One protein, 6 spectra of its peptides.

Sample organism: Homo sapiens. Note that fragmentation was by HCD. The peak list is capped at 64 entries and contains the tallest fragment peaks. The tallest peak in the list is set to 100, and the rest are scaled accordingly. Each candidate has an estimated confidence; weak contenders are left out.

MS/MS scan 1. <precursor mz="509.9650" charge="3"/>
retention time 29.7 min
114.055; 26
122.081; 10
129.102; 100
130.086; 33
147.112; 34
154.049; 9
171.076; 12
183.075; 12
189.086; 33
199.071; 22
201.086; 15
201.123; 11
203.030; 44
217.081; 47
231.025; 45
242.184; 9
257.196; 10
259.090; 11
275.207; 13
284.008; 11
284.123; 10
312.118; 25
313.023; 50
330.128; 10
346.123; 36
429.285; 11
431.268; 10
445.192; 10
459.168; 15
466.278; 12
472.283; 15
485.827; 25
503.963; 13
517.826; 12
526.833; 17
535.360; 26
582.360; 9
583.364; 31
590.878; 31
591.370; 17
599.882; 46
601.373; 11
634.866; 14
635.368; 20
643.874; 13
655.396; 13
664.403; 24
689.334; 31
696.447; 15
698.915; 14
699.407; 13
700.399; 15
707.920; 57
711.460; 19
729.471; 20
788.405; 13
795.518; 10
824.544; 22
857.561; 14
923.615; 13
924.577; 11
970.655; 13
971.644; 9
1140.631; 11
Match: (+42.01)-ASEEVLKNRAIKK
Confidence: 0.99
Annotated peaks: y1-H2O (129.102), y12++ (707.920), y10++ (599.882), int SEE (346.123), y1 (147.112), y1-NH3 (130.086), y10-H2O++ (590.878), b1 (114.055), y9++ (535.360), b3-H2O (312.118), y8++ (485.827), y11++ (664.403), y6 (729.471), y10-NH3++ (591.370), y12+++ (472.283), b2 (201.086), b4 (459.168), y12-H2O++ (698.915), y7 (857.561), parent-H2O+++ (503.963), y8 (970.655), y11-H2O++ (655.396), y12-NH3++ (699.407), y2 (275.207), b2-H2O (183.075), y7++ (429.285), int SEEV (445.192), y2-H2O (257.196), b3 (330.128)

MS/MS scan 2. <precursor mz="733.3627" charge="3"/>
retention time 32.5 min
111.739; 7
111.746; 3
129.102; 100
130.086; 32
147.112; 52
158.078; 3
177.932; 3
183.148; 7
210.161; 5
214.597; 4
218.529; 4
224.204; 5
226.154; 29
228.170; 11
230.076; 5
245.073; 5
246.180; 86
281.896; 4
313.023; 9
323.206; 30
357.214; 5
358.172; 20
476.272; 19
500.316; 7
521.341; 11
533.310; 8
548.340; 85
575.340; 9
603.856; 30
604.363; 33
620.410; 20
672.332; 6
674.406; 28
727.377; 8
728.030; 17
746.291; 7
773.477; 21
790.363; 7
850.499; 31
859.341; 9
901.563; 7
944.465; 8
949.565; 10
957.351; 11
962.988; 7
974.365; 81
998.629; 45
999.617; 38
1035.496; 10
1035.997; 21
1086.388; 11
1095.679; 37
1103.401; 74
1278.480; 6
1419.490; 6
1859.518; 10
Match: KGGDEEENDEPPKVVVTEVK
Confidence: 0.99
Annotated peaks: y1-H2O (129.102), y2 (246.180), y10++ (548.340), b9 (974.365), b10 (1103.401), y1 (147.112), y9 (998.629), y10 (1095.679), y11-H2O++ 13C (604.363), y1-NH3 (130.086), int PPK (323.206), y11-H2O++ (603.856), int PK (226.154), y6 (674.406), y19++ 13C (1035.997), y7 (773.477), b4 (358.172), int PPKVVV (620.410), y4 (476.272), b9-NH3 (957.351), b10-NH3 (1086.388), int PPKVV (521.341), y2-H2O (228.170), y19++ (1035.496), b8 (859.341), y5 (575.340), y8 (901.563), y3-H2O (357.214), int ND (230.076)

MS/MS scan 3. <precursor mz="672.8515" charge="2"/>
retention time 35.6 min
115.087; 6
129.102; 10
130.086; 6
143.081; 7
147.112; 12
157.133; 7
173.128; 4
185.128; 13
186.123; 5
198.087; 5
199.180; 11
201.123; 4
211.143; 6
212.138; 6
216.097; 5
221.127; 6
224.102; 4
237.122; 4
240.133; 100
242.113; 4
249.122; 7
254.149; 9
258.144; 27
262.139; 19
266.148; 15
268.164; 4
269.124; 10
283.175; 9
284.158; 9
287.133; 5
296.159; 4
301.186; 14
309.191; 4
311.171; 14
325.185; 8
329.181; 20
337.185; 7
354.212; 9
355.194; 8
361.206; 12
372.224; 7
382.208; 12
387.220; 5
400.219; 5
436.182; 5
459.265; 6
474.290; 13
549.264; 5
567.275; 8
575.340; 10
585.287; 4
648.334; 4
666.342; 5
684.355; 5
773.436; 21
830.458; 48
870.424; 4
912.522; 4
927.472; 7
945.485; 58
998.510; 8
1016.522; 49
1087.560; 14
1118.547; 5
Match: GSLAAN(+0.98)GPTTLVDK
Confidence: 0.99
Annotated peaks: b3-H2O (240.133), y9 (945.485), y10 (1016.522), y8 (830.458), b3 (258.144), y7 (773.436), b4 (329.181), y2 (262.139), a4 (301.186), y11 (1087.560), b4-H2O (311.171), y4 (474.290), int LA (185.128), b5-H2O (382.208), y1 (147.112), y3 (361.206), y5 (575.340), y1-H2O (129.102), y10-H2O (998.510), int LA-CO (157.133), a5 (372.224), int AA (143.081), y9-H2O (927.472), y1-NH3 (130.086), int AA-CO (115.087), y7++ (387.220), b5 (400.219), int SL-CO (173.128), int SL (201.123)

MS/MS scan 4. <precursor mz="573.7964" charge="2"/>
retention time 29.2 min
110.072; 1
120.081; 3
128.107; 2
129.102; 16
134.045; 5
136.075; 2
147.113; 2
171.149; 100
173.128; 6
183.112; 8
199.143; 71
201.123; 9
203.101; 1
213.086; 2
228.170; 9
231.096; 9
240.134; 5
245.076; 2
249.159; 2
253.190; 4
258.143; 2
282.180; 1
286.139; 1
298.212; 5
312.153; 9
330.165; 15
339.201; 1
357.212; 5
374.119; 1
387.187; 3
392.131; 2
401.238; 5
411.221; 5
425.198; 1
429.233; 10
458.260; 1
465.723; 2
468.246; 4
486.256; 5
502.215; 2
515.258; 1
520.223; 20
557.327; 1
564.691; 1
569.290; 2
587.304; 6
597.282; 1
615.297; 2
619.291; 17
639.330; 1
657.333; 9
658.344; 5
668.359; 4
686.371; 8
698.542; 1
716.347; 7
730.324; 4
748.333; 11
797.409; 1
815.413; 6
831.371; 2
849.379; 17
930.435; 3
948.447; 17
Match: VVVTEVKEED
Confidence: 0.99
Annotated peaks: a2 (171.149), b2 (199.143), y4 (520.223), y7 (849.379), y5 (619.291), y8 (948.447), int VTE (330.165), y6 (748.333), int VVTE (429.233), int VK (228.170), int TE (231.096), int VT (201.123), int VTE-H2O (312.153), int VT-H2O (183.112), int VT-CO (173.128), y1 (134.045), int EVKE (486.256), int KE-H2O (240.134), b3 (298.212), int EVK (357.212), y6-H2O (730.324), int KEE (387.187), y8-H2O (930.435), y8-H2O++ (465.723), y2-H2O (245.076), int KE (258.143), y3 (392.131), y7-H2O (831.371), int TE-H2O (213.086), y4-H2O (502.215), int TEVK (458.260), int EVK-H2O (339.201), y3-H2O (374.119), y9-H2O++ (515.258), y7++ (425.198), int TE-CO (203.101)

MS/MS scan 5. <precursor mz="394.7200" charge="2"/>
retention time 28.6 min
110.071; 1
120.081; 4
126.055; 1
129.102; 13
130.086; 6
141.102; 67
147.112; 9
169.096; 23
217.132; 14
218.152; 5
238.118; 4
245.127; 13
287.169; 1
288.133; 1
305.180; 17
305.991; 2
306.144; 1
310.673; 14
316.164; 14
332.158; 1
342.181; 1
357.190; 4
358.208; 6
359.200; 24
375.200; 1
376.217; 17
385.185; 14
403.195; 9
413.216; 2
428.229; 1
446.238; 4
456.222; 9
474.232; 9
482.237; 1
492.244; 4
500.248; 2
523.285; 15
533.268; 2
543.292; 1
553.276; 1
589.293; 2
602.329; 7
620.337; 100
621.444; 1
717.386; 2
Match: APPFASAK
Confidence: 0.90
Annotated peaks: y6 (620.337), a2 (141.102), y7++ (359.200), b2 (169.096), y3 (305.180), y4 (376.217), y5 (523.285), int PF-CO (217.132), y6++ (310.673), int PFA (316.164), int PF (245.127), y1-H2O (129.102), int PFAS (403.195), int PFASA (474.232), y1 (147.112), y6-H2O (602.329), y1-NH3 (130.086), y4-H2O (358.208), y2 (218.152), imm F (120.081), b4 (413.216), y7 (717.386), int PPFAS (500.248), y3-H2O (287.169), int FAS-H2O (288.133), b6-H2O (553.276), int FAS (306.144), int PPF (342.181)

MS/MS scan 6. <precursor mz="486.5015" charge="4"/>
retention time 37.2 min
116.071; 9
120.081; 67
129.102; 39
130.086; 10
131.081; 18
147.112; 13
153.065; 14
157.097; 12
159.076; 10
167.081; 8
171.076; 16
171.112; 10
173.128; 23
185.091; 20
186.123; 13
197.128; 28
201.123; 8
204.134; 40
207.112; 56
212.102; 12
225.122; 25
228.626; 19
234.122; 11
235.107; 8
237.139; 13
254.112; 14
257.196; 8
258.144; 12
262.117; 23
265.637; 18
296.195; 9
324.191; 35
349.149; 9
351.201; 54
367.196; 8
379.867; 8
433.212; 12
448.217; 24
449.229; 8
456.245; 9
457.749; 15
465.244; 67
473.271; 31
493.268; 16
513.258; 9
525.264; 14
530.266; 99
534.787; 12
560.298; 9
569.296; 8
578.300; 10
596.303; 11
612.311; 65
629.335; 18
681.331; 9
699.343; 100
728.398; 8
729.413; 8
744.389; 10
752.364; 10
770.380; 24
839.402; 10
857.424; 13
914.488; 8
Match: KKTDPSSLGATSASFNFGK
Confidence: 0.99
Annotated peaks: y6 (699.343), y4 (465.244), imm F (120.081), y5 (612.311), int SF-CO (207.112), y3 (351.201), y2 (204.134), b2++ (129.102), b4 (473.271), y4-NH3 (448.217), y7 (770.380), int FN (262.117), int SL-CO (173.128), int PS (185.091), b4-NH3++ (228.626), int SA-CO (131.081), b10++ (493.268), b9++ (457.749), b4++ (237.139), y1 (147.112), y2-H2O (186.123), b11-H2O++ (534.787), int PS-CO (157.097), int SLG (258.144), int FN-CO (234.122), b7 (744.389), b12-H2O++ (578.300), int SA (159.076), y8-H2O (839.402), y7-H2O (752.364), b3-NH3++ (171.112), y1-NH3 (130.086), y6-H2O (681.331), int SFN (349.149), b4-NH3 (456.245), int SF (235.107), b9 (914.488), b2 (257.196), int PS-H2O (167.081), int SL (201.123)

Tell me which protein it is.
Nuclear pore complex protein Nup50 (NUP50, Q9UKX7).

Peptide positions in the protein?
ASEEVLKNRAIKK (30-42), APPFASAK (97-104), GSLAANGPTTLVDK (114-127), KKTDPSSLGATSASFNFGK (257-275), KGGDEEENDEPPKVVVTEVK (334-353), VVVTEVKEED (347-356).

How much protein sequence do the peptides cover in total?
That is 77 of 468 residues, so 16%.